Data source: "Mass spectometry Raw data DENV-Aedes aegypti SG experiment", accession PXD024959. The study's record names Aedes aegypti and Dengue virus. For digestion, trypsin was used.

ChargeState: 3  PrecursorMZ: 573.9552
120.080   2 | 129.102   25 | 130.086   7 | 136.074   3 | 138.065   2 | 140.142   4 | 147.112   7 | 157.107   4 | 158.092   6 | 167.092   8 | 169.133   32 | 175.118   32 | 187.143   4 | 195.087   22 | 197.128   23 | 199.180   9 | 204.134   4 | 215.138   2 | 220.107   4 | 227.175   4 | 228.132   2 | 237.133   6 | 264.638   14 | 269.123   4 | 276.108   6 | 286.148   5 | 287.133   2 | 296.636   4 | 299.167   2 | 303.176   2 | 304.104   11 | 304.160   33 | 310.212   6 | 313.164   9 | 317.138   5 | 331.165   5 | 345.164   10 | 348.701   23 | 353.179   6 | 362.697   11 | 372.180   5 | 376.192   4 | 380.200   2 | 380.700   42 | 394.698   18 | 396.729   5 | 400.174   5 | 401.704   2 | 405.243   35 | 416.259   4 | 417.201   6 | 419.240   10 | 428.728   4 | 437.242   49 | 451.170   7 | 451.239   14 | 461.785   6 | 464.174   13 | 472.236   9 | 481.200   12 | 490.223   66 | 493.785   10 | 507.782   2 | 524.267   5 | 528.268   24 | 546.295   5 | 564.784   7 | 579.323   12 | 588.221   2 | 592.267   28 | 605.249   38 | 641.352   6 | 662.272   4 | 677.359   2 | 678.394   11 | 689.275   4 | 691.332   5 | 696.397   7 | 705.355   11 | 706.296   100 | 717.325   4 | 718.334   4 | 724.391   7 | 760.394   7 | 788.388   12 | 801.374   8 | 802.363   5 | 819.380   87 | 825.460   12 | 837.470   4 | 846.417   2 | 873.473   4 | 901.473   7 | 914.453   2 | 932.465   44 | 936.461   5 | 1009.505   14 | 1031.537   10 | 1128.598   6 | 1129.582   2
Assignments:
mz,ion
175.118,y1+ +R
304.160,y2+ +E
490.223,y4+ +GE
605.249,y5+ +D
706.296,y6+ +T
819.380,y7+ +L
932.465,y8+ +I
1031.537,y9+ +V
317.138,b2+ +RC(cam)
464.174,b3+ +M(ox)
592.267,b4+ +K
296.636,b4++
345.164,b5++ +P
788.388,b6+ +V
394.698,b6++
901.473,b7+ +I
451.239,b7++
507.782,b8++ +L
157.107,y1-H2O+
158.092,y1-NH3+
286.148,y2-H2O+
287.133,y2-NH3+
588.221,y5-NH3+
689.275,y6-NH3+
801.374,y7-H2O+
802.363,y7-NH3+
914.453,y8-H2O+
400.174,b3-CH4SO+
528.268,b4-CH4SO+
724.391,b6-CH4SO+
837.470,b7-CH4SO+
760.394,a6+
873.473,a7+
169.133,int. PV-CO
187.143,int. LT-CO
197.128,int. PV
199.180,int. IL-CO
215.138,int. LT
227.175,int. IL
310.212,int. PVI
Peptide candidates:
1. RC(cam)M(ox)KPVILTDGEER | 99%
Modified residues: carbamidomethylation on C2 and oxidation on M3
Precursor error: -0.4 ppm
Matched intensity: 57%
Bonds covered: 11 of 13
Observed mass: 1718.844 Da